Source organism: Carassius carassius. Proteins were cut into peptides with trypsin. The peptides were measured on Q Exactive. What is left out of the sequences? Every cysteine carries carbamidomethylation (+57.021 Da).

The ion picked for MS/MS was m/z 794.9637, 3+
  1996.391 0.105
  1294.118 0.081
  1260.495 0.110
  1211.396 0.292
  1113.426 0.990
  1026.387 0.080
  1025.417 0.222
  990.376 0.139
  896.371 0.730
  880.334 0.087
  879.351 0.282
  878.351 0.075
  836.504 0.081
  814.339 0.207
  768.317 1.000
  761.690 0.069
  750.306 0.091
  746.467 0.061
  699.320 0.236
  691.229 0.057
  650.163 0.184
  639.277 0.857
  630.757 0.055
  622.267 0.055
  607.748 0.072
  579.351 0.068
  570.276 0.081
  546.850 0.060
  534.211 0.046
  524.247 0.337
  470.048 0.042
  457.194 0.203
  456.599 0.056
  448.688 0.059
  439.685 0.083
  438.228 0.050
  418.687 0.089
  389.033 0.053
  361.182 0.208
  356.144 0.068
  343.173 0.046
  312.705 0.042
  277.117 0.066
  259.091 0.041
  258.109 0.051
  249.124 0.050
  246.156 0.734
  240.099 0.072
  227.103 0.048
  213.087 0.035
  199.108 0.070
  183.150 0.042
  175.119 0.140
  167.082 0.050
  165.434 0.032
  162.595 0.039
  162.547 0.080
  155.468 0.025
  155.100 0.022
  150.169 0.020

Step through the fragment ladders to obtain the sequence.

The 3+ precursor ion, m/z 794.9637, has neutral mass 2381.869 Da.

y ladder as read from the C-terminus, with water plus a proton (19.018) as the base:
y1 175.119: +156.101 = R
y2 246.156: +71.037 = A
y3 361.182: +115.026 = D
y4 524.247: +163.065 = Y
y5 639.277: +115.030 = D
y6 768.317: +129.040 = E
y7 896.371: +128.054 = Q
y8 1025.417: +129.046 = E
Gap from the last y ion to MH+: 1357.46 = a gap that this step does not resolve

b series | from N-terminus | start H+ (1.007):
b2 199.108: +198.101 = a gap that may be P + T (this step gives no order)
b4 457.194: +258.086 = a mass that would fit E + E
b5 570.276: +113.082 = L/I
b6 699.320: +129.044 = E
b7 814.339: +115.019 = D
b ion 1211.396: +397.057 = a gap that this step does not resolve

From b 1211.396, y 1025.417 and the neutral mass: 147.07 = F

That gives (198.101 Da)(258.086 Da)LED(397.057 Da)FEQEDYDAR; these steps do not settle the rest. Mass does not tell L from I, so L stands for either.

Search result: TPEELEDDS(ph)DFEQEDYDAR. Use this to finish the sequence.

198.101 = TP (calculated 198.100)
258.086 = EE (calculated 258.085)
397.057 = DS(ph)D (calculated 397.052)
Total: 2381.870 Da calculated, 2381.869 Da from the precursor.

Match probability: 99%
Peak assignments: 175.119 -> y1+, 199.108 -> b2+, 227.103 -> PE internal, 240.099 -> EQ-H2O internal, 246.156 -> y2+, 249.124 -> FE-CO internal, 258.109 -> EQ internal, 259.091 -> EE internal, 277.117 -> FE internal, 343.173 -> y3-H2O+, 356.144 -> PEE internal, 361.182 -> y3+, 439.685 -> y7-H2O++, 448.688 -> y7++, 457.194 -> b4+, 524.247 -> y4+, 570.276 -> b5+, 639.277 -> y5+, 699.320 -> b6+, 750.306 -> y6-H2O+, 768.317 -> y6+, 814.339 -> b7+, 879.351 -> y7-NH3+, 896.371 -> y7+, 1025.417 -> y8+, 1113.426 -> b10-H3PO4+, 1211.396 -> b10+, 1260.495 -> b11-H3PO4+